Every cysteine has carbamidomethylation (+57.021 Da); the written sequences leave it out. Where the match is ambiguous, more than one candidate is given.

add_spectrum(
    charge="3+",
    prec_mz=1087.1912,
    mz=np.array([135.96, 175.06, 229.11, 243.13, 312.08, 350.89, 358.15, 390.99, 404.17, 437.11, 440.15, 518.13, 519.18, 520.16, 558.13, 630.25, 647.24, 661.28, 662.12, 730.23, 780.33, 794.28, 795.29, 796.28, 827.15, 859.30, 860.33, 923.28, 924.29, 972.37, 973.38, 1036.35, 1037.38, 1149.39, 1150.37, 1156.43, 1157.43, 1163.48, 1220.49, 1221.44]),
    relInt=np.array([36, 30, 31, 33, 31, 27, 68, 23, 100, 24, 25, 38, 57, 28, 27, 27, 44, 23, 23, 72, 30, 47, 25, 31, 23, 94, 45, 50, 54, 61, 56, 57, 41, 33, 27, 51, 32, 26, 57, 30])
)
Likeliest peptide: ELSYWVASNLYGVATEQQALLEM[+15.9949]QDTGAR - 0.90
PTMs: oxidation on M23
Molecular formula: C142H219N37O49S
Theoretical neutral mass: 3258.5503 Da
Precursor error: +0.4 ppm
Backbone bonds with an ion: 11 of 28
Protein: Peptidase S16, lon-like (Tery_0478, Q118Z0)
Position in protein: 158-186
Measured neutral mass: 3258.552 Da
Order taken from the database: E1-L2, S3-L10, Y11-Q18, T26-A28
What each peak is:
- 175.06: y1
- 404.17: y4
- 519.18: y5
- 647.24: y6
- 794.28: y7
- 923.28: y8
- 1036.35: y9
- 1149.39: y10
- 1220.49: y11
- 243.13: b2
- 1163.48: b10
- 229.11: y2-NH3
- 630.25: y6-NH3
- 312.08: b3-H2O
- 661.28: b5-H2O
- 135.96: Y immonium
- 795.29: y7 M+1
- 1037.38: y9 M+1
- 1150.37: y10 M+1
- 1221.44: y11 M+1

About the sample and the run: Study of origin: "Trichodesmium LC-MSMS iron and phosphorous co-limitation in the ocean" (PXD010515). Species: Trichodesmium erythraeum IMS101. Sample details: strain: IMS101. The digest was prepared with trypsin. Tandem mass spectra were obtained on Orbitrap Fusion. Expect fragment mass errors of up to 0.5 m/z.